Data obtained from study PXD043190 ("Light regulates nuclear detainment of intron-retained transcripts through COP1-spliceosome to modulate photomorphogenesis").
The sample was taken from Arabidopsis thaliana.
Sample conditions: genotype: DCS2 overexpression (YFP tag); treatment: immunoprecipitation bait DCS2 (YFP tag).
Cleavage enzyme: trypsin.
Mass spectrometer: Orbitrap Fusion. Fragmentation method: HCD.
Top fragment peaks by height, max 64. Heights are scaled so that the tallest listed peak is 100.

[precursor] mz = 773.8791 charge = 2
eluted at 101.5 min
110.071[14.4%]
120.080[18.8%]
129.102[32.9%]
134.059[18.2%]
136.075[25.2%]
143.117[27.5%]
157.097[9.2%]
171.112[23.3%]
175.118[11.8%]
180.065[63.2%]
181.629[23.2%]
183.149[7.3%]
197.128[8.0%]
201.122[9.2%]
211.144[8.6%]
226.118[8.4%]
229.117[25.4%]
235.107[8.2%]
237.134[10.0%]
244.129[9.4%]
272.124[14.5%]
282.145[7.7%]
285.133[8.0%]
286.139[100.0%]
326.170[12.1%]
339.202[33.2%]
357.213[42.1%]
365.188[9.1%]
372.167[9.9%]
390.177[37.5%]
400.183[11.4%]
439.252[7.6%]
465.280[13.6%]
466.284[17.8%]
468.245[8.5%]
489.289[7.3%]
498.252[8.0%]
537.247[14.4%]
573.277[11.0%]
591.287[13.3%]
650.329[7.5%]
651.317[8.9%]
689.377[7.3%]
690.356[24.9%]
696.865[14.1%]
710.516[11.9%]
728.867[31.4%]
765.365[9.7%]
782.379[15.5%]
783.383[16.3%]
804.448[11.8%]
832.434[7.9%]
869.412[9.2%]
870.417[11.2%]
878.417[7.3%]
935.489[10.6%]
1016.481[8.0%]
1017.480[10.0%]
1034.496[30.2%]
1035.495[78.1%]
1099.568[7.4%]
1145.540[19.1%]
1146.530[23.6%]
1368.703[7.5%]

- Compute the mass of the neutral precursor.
  With 1.00728 as the proton mass, (m/z − 1.00728) × 2 = 1545.744 Da.

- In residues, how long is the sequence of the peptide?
  Residue count: 14.

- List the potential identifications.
    LDGVQPTADIFHSF: 0.99

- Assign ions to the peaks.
  b3 (286.139); y3 (390.177); y9 (1034.496); b2 (229.117); imm. F (120.080); internal-DGV (272.124); y4 (537.247); imm. H (110.071); internal-DGVQ (400.183); y9-18 13C (1017.480); y3-18 (372.167); y6 (765.365); a2 (201.122); y12-17(2+) (651.317); y2-18 (235.107); y9-18 (1016.481); internal-PTADI (498.252); y5 (650.329)

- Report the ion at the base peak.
  The signal at m/z 286.139 corresponds to b3, namely the first 3 residues (LDG), charge 1+.

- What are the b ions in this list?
  b2 and b3.

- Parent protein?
  Pentatricopeptide repeat-containing protein At4g35850, mitochondrial (At4g35850, Q8VYR5), residues 69 to 82; it is shared, with other genes numbering 2.